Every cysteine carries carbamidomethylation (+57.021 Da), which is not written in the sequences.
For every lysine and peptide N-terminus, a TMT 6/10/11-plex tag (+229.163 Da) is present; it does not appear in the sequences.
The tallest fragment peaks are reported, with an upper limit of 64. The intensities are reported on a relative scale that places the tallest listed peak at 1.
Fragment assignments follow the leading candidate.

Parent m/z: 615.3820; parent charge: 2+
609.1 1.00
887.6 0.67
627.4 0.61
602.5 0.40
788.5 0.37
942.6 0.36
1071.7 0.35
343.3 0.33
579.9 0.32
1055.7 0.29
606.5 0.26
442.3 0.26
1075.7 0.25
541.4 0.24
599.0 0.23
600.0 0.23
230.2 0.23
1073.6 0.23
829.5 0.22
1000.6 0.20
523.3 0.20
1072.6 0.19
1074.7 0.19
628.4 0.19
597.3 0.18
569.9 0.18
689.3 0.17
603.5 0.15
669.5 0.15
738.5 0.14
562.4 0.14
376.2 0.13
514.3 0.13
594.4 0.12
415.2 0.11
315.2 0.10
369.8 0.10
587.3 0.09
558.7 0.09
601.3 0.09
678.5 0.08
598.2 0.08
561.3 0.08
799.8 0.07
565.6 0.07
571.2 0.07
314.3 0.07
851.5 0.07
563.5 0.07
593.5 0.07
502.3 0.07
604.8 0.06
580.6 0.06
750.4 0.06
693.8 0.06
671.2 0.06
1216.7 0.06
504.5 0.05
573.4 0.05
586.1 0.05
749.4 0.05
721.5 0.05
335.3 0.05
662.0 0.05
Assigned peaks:
y4 561.3
y5 +Q 689.3
y6 +V 788.5
y7 +V 887.6
b1 +L 343.3
b2 +V 442.3
b3 +V 541.4
b4 +Q 669.5
b5 +C 829.5
b6 +L 942.6
b7 +L 1055.7
a1 315.2
p-H2O(2+) 606.5
Best match: LVVQCLLR - 0.99
Calculated monoisotopic mass: 1228.7529 Da; Mass error: -2.8 ppm; Matched intensity: 31%; Residues the ladder does not order: none

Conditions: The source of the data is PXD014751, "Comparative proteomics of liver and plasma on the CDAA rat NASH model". Source organism: Rattus norvegicus. The sample: strain: Han Wistar (RjHan:WI); time: 12 weeks on diet; diet: CDAA and CSAA animals mixed in one TMT plex. The digestion used trypsin. Measured on Orbitrap Fusion Lumos (CID). Fragments were measured at unit resolution, so match them within 0.5 m/z.